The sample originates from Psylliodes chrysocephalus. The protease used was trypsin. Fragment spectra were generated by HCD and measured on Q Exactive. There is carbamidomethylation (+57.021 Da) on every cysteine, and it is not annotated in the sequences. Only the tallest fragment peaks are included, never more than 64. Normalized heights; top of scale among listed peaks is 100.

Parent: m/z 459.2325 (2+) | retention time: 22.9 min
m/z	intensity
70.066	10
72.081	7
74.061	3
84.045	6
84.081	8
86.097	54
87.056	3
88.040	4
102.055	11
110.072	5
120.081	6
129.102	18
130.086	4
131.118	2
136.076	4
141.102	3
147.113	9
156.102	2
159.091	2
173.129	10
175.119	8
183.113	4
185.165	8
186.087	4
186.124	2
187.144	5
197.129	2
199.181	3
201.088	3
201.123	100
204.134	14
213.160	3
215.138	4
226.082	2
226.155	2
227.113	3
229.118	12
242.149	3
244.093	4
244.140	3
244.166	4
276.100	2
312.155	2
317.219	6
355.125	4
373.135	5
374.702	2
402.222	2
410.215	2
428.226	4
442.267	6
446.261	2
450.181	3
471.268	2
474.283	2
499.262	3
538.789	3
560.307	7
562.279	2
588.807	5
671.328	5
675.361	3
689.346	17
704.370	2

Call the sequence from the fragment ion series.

With m/z 459.2325 and charge 2+, the precursor has a neutral mass of 916.450 Da.

y ions: C-terminus first, starting mass water plus a proton (19.018):
y1 147.113: +128.095 = K
y2 204.134: +57.021 = G
y3 317.219: +113.085 = L/I
y4 446.261: +129.042 = E
y5 560.307: +114.046 = N
y6 689.346: +129.039 = E
Between the last y ion and the whole peptide (MH+): 228.11 = a gap that could be D + L/I, or E + V, or M + P

Sequence with mass gaps: [gap 228.11]ENELGK. I and L are not distinguished.

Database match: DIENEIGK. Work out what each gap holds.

228.11 Da is DI, whose residues add up to 228.111.
Total: 916.450 Da calculated, 916.450 Da from the precursor.

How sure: secure, 99%
Fragment ions:
  147.11 y1 +K
  204.13 y2 +G
  317.22 y3 +I
  446.26 y4 +E
  560.31 y5 +N
  689.35 y6 +E
  229.12 b2 +DI
  129.10 y1-H2O
  130.09 y1-NH3
  186.12 y2-H2O
  88.04 a1
  201.12 a2
  226.08 internal EN-H2O
  244.09 internal EN
  355.13 internal ENE-H2O
  373.14 internal ENE
  84.05 immonium E-H2O
  84.08 immonium K-NH3
  86.10 immonium L/I
  87.06 immonium N
  102.06 immonium E